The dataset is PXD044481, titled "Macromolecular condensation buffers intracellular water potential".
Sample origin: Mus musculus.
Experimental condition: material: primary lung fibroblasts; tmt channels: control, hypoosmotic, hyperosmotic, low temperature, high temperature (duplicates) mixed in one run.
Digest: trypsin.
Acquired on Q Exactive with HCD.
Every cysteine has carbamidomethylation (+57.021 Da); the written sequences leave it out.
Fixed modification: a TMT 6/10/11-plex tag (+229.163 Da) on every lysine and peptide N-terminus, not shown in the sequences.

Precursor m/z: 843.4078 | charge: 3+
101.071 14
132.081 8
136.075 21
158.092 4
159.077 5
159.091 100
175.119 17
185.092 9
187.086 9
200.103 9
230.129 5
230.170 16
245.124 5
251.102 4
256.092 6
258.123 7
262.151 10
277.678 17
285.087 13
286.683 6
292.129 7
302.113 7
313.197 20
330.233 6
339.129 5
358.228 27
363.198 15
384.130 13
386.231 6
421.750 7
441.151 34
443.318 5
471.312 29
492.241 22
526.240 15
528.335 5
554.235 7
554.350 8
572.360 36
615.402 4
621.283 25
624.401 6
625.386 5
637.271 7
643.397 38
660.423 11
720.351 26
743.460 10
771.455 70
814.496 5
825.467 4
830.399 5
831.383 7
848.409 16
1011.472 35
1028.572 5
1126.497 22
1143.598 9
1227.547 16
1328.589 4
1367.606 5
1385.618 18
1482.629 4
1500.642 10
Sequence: QITAQAWDGTTDYQVEETSR
Match confidence: confident, 99%
Elemental formula: C105[13C]4H167N28[15N]O40
Share of listed intensity explained: 77%
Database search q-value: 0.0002
Protein's organism: Mus musculus
Measured neutral mass: 2527.202 Da
Residues the ladder does not order: A6-W7
Assignments:
101.071 14 imm Q
132.081 8 none
136.075 21 imm Y
158.092 4 y1-17
159.077 5 internal-GT
159.091 100 imm W
175.119 17 y1
185.092 9 none
187.086 9 none
200.103 9 internal-AQ
230.129 5 internal-AW-28
230.170 16 intact tag
245.124 5 y2-17
251.102 4 none
256.092 6 none
258.123 7 internal-AW
262.151 10 y2
277.678 17 none
285.087 13 none
286.683 6 none
292.129 7 internal-YQ
302.113 7 internal-WD
313.197 20 none
330.233 6 a1
339.129 5 none
358.228 27 b1
363.198 15 y3
384.130 13 none
386.231 6 none
421.750 7 none
441.151 34 none
443.318 5 a2
471.312 29 b2
492.241 22 y4
526.240 15 none
528.335 5 none
554.235 7 none
554.350 8 b3-18
572.360 36 b3
615.402 4 a4
621.283 25 y5
624.401 6 none
625.386 5 b4-18
637.271 7 none
643.397 38 b4
660.423 11 none
720.351 26 y6
743.460 10 a5
771.455 70 b5
814.496 5 none
825.467 4 b6-17
830.399 5 y7-18
831.383 7 y7-17
848.409 16 y7
1011.472 35 y8
1028.572 5 b7
1126.497 22 y9
1143.598 9 b8
1227.547 16 y10
1328.589 4 y11
1367.606 5 y12-18
1385.618 18 y12
1482.629 4 y13-18
1500.642 10 y13